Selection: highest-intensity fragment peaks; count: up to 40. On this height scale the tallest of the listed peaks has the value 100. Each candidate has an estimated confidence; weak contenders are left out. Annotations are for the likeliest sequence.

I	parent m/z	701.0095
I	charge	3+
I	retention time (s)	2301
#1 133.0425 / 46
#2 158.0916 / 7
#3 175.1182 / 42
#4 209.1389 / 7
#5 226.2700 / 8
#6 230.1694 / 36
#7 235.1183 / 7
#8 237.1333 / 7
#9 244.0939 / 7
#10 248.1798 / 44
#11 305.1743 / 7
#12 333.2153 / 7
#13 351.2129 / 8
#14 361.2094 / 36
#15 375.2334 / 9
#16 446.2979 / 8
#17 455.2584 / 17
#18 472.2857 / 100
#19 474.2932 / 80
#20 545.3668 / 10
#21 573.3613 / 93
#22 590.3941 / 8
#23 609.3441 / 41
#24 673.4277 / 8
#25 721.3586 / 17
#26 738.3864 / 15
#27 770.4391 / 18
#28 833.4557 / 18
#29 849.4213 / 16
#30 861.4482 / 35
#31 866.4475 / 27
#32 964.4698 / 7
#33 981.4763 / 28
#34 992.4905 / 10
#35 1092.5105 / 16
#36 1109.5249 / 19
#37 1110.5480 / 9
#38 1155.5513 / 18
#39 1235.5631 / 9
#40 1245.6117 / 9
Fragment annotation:
m/z 175.1182: y1 +R
m/z 375.2334: y3 +SI
m/z 472.2857: y4 +P
m/z 609.3441: y5 +H
m/z 305.1743: y5 2+
m/z 738.3864: y6 +E
m/z 866.4475: y7 +Q
m/z 981.4763: y8 +D
m/z 1109.5249: y9 +Q
m/z 361.2094: b1 +[TMT6plex]-M
m/z 474.2932: b2 +L
m/z 573.3613: b3 +V
m/z 861.4482: b5 +QC[Carbamidomethyl]
m/z 992.4905: b6 +M
m/z 1235.5631: b8 +QD
m/z 158.0916: y1-NH3
m/z 455.2584: y4-NH3
m/z 721.3586: y6-NH3
m/z 849.4213: y7-NH3
m/z 1092.5105: y9-NH3
m/z 333.2153: a1
m/z 446.2979: a2
m/z 545.3668: a3
m/z 833.4557: a5
m/z 235.1183: internal HP
m/z 244.0939: internal QD
m/z 133.0425: imm(C(cam))
m/z 230.1694: intact tag
Leading candidate: [TMT6plex]-MLVQC[Carbamidomethyl]MQDQEHPSIR, very high, 99%
Modifications: a TMT 6/10/11-plex tag on the N-terminus and carbamidomethylation on C5; Elemental formula: C84[13C]4H146N25[15N]O27S3; Monoisotopic mass: 2100.0117 Da; Matched intensity: 83%; Cleavages seen: 12 of 14; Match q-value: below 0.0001; Protein: Importin-5 (IPO5, O00410); Species: Homo sapiens

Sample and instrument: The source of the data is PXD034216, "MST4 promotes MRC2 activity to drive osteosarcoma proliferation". Sampled organism(s): Homo sapiens. Sample conditions: strain: SaOS-2; material: osteosarcoma cells; tmt mix: MST4 overexpression and empty vector control, three replicates each. Peptides were generated by digestion with trypsin. The peptide ions were fragmented by HCD; the mass spectrometer was Orbitrap Fusion.